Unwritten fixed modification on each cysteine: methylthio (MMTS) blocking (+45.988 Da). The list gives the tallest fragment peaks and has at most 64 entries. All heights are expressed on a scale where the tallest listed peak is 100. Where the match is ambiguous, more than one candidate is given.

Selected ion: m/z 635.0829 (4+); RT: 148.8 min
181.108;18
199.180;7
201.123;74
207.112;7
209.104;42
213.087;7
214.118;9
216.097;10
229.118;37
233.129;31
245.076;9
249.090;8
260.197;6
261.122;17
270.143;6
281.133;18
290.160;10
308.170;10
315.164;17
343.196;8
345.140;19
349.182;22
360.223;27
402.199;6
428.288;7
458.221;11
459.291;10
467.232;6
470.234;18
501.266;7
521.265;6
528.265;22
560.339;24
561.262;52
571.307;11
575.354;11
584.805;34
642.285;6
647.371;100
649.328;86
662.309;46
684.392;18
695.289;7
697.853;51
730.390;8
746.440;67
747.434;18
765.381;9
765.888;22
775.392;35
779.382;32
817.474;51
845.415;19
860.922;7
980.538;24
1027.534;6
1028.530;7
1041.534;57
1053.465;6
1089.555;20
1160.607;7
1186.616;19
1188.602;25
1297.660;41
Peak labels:
y(3) +NVK: 360.223
y(4) +V: 459.291
y(5) +T: 560.339
y(6) +S: 647.371
y(7) +V: 746.440
y(8) +A: 817.474
y(9) +Y: 980.538
b(2) +HA: 209.104
b(3) +V: 308.170
b(9)++: 528.265
b(10)++ +L: 584.805
b(11) +E: 1297.660
b(11)++: 649.328
b(12)++ +P: 697.853
b(13)++ +Y: 779.382
b(14)++ +Y: 860.922
y(3)-NH3: 343.196
b(3)-H2O: 290.160
a(2): 181.108
internal SL: 201.123
internal VN: 214.118
internal VE: 229.118
internal PY-CO: 233.129
internal PY: 261.122
internal TVN: 315.164
internal STVN: 402.199
Hits:
#1 HAVESLRDFLEPYYAVSTVNVK | almost certain, 99%
Mass error: +2.5 ppm
Intensity explained: 59%
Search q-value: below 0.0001
Protein: Biotin--protein ligase (BPL1, P48445)
Position in protein: 18-39
Measured neutral mass: 2536.302 Da

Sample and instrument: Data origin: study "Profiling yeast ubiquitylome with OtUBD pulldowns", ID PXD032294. Taxon: Saccharomyces cerevisiae. Experimental condition: material: whole cell lysate, affinity pulldown eluate; medium: YPD; time: mid-exponential phase. Digestion enzyme: trypsin. The spectra were recorded on Q Exactive.